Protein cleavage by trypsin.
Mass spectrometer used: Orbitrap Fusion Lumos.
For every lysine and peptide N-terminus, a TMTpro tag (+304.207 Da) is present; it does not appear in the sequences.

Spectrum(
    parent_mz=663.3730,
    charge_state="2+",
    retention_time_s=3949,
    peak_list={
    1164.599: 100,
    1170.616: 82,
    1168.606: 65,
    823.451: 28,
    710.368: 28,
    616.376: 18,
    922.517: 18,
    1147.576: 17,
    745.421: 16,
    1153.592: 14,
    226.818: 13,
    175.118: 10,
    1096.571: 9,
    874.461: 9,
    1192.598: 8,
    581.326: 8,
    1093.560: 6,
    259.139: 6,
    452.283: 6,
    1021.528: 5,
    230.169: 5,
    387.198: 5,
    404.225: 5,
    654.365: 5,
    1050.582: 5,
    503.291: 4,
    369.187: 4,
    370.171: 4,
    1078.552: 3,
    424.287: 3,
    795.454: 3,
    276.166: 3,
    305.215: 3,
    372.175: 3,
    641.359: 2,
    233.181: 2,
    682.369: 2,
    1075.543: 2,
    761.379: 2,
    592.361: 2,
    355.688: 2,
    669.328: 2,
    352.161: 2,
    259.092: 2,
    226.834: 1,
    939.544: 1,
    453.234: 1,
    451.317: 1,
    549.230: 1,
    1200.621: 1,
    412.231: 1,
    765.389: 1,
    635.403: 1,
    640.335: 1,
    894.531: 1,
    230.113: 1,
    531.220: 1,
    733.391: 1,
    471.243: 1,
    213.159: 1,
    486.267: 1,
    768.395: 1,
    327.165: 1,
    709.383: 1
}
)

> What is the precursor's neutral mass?
1324.731 Da, from (m/z − 1.00728) × 2.

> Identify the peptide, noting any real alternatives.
{"FEELVQTR": 0.99}

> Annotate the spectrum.
175.12 = y1; 276.17 = y2; 404.23 = y3; 503.29 = y4; 616.38 = y5; 745.42 = y6; 874.46 = y7; 452.28 = b1; 581.33 = b2; 710.37 = b3; 823.45 = b4; 922.52 = b5; 1050.58 = b6; 259.14 = y2-NH3; 387.20 = y3-NH3; 486.27 = y4-NH3; 424.29 = a1; 682.37 = a3; 795.45 = a4; 654.37 = parent-H2O^2; 372.18 = int(EEL); 471.24 = int(EELV); 305.22 = cleaved tag

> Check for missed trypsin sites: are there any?
No site was missed.